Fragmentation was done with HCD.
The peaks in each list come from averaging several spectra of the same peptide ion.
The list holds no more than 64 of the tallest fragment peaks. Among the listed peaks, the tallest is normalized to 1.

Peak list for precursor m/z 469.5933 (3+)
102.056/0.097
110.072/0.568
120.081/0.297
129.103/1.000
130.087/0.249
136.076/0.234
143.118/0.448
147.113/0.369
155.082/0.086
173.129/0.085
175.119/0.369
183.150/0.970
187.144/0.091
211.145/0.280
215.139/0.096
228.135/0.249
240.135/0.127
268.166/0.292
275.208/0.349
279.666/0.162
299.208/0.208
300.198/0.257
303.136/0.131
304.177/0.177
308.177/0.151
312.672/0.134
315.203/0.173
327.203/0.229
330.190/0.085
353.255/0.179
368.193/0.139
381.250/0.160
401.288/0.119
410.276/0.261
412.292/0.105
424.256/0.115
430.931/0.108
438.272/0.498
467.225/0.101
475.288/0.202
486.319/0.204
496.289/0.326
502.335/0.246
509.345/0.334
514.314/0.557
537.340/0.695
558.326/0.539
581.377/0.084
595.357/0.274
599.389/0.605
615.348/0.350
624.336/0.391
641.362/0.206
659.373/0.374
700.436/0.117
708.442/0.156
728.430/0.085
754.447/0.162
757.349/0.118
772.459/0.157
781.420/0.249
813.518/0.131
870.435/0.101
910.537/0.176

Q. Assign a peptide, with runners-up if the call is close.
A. PLGIGVLTT(ph)AEKK (0.98)

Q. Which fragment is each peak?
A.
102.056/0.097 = imm E
110.072/0.568 = unassigned
120.081/0.297 = unassigned
129.103/1.000 = y1-H2O+
130.087/0.249 = y1-NH3+
136.076/0.234 = unassigned
143.118/0.448 = unassigned
147.113/0.369 = y1+
155.082/0.086 = unassigned
173.129/0.085 = unassigned
175.119/0.369 = unassigned
183.150/0.970 = a2+
187.144/0.091 = unassigned
211.145/0.280 = b2+
215.139/0.096 = unassigned
228.135/0.249 = int GIG
240.135/0.127 = unassigned
268.166/0.292 = b3+
275.208/0.349 = y2+
279.666/0.162 = y5-H3PO4++
299.208/0.208 = unassigned
300.198/0.257 = unassigned
303.136/0.131 = unassigned
304.177/0.177 = unassigned
308.177/0.151 = unassigned
312.672/0.134 = unassigned
315.203/0.173 = unassigned
327.203/0.229 = int GIGV
330.190/0.085 = y6-H3PO4++
353.255/0.179 = a4+
368.193/0.139 = unassigned
381.250/0.160 = b4+
401.288/0.119 = unassigned
410.276/0.261 = a5+
412.292/0.105 = unassigned
424.256/0.115 = unassigned
430.931/0.108 = unassigned
438.272/0.498 = b5+
467.225/0.101 = unassigned
475.288/0.202 = y4+
486.319/0.204 = unassigned
496.289/0.326 = unassigned
502.335/0.246 = unassigned
509.345/0.334 = a6+
514.314/0.557 = unassigned
537.340/0.695 = b6+
558.326/0.539 = y5-H3PO4+
581.377/0.084 = unassigned
595.357/0.274 = unassigned
599.389/0.605 = unassigned
615.348/0.350 = unassigned
624.336/0.391 = unassigned
641.362/0.206 = unassigned
659.373/0.374 = y6-H3PO4+
700.436/0.117 = unassigned
708.442/0.156 = unassigned
728.430/0.085 = unassigned
754.447/0.162 = unassigned
757.349/0.118 = y6+
772.459/0.157 = y7-H3PO4+
781.420/0.249 = unassigned
813.518/0.131 = unassigned
870.435/0.101 = y7+
910.537/0.176 = unassigned